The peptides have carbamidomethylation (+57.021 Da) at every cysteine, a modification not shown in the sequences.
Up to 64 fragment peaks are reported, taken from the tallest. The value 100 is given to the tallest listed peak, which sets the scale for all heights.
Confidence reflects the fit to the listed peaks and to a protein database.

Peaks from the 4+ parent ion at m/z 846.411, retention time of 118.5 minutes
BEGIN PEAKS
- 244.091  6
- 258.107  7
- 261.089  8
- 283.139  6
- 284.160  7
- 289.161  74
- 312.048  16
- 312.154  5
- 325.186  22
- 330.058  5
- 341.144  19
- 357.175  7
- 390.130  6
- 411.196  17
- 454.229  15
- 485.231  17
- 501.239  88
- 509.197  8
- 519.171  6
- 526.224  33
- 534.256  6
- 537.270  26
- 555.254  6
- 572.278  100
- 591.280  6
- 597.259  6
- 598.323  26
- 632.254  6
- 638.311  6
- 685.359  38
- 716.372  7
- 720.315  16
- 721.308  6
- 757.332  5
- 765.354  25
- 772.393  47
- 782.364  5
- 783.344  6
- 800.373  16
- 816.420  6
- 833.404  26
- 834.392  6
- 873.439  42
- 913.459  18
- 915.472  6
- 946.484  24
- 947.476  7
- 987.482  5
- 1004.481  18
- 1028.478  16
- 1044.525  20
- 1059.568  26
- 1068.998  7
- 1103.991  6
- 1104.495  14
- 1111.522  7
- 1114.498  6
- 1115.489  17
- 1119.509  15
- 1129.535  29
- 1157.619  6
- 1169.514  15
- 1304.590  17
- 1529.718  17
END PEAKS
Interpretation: VEQQLSDLDTPVQETVAPQGQDMTSIAPDNR
ID confidence: secure
Elemental formula: C140H228N40O55S
Share of listed intensity explained: 67%
Bonds covered: 17 of 30
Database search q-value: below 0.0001
Interpreted peaks: 244.091: int. QD, 258.107: int. EQ, 283.139: int. PQG, 289.161: y2, 325.186: int. PVQ, 357.175: b3, 411.196: int. PQGQ, 454.229: int. PVQE, 485.231: b4, 501.239: y4, 526.224: int. PQGQD, 555.254: y5-NH3, 572.278: y5, 598.323: b5, 685.359: b6, 765.354: y14++, 772.393: y7, 782.364: b7-H2O, 783.344: b7-NH3, 800.373: b7, 873.439: y8, 913.459: b8, 1004.481: y9, 1028.478: b9, 1111.522: b10-H2O, 1119.509: y10, 1129.535: b10, 1304.590: y12, 1529.718: y14

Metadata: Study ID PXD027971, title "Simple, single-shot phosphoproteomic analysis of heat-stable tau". Species listed for the study: Macaca mulatta and Rattus norvegicus. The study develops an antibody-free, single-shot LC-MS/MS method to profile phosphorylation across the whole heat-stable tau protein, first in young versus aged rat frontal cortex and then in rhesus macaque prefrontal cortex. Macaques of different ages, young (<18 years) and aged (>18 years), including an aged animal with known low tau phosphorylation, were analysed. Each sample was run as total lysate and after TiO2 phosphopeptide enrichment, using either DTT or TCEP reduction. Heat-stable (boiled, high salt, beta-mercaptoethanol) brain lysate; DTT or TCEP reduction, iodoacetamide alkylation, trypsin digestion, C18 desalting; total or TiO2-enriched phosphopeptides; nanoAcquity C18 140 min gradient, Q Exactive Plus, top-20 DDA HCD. Recorded for this sample: material: dorsolateral prefrontal cortex; time: 15.5 years of age; age group: young; extract: heat-stable fraction, total lysate (unenriched). Digestion was done with trypsin.